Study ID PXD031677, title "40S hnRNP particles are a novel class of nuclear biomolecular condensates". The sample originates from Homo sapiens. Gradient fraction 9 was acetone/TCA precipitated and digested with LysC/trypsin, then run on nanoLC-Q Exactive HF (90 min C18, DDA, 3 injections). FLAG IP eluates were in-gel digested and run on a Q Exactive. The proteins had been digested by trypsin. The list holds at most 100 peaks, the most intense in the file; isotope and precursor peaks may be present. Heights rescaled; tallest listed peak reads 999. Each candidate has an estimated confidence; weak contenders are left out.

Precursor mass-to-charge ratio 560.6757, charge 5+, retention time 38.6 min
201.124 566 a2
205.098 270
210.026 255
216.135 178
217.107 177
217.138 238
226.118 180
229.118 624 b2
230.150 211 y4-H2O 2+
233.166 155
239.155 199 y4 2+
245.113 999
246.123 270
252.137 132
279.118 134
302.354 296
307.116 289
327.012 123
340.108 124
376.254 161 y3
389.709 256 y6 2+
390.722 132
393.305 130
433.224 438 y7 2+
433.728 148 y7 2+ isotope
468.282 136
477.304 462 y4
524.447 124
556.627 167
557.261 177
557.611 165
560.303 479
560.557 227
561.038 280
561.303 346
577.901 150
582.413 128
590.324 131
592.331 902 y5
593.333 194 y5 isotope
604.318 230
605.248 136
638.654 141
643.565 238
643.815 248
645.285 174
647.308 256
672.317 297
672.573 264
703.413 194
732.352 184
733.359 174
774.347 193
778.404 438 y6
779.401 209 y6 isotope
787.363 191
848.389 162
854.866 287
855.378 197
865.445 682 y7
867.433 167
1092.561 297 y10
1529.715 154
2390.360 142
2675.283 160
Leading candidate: IDASKNEEDEGKMFIGGLSWDTTKK
Confidence: 90%
Close rivals: -
Molecular formula: C121H191N31O43S
Theoretical neutral mass: 2798.3433 Da
Intensity explained: 35%
Bond coverage: 7 of 24
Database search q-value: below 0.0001
Protein: Isoform 2 of Heterogeneous nuclear ribonucleoprotein D0 (HNRNPD, Q14103-2)
Organism: Homo sapiens
Measured neutral mass: 2798.342 Da
Order taken from the database: I1-D2, A3-I15, G16-L18, T23-K25